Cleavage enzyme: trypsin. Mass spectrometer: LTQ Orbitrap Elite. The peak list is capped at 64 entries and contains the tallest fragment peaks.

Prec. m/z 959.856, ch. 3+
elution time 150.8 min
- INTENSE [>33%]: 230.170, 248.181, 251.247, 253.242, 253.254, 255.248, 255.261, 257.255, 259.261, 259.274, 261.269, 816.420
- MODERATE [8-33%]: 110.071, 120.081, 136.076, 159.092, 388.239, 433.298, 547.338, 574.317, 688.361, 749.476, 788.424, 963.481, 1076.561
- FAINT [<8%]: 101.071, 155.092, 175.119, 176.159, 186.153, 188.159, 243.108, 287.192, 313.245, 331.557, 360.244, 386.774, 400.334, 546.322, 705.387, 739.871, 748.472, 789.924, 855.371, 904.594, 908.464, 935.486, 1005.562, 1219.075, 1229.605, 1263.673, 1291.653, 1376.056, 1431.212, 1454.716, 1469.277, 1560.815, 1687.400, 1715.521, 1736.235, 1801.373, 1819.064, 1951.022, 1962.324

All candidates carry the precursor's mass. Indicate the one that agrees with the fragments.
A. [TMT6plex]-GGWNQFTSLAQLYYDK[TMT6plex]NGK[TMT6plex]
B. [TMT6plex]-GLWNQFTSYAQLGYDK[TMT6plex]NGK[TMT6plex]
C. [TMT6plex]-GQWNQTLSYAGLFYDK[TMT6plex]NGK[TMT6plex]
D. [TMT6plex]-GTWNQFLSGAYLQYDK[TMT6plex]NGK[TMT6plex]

Best fit: D
Ion matches (b and y): 5 for A, 5 for B, 4 for C and 12 for D.

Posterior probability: 99%
Annotated peaks:
101.071: immonium Q
120.081: immonium F
136.076: immonium Y
159.092: immonium W
230.170: whole tag
287.192: b1
360.244: a2
388.239: b2
433.298: y2
546.322: a3
547.338: y3
574.317: b3
688.361: b4
788.424: a5
816.420: b5
904.594: y4
935.486: a6
963.481: b6
1076.561: b7
1291.653: b10
1454.716: b11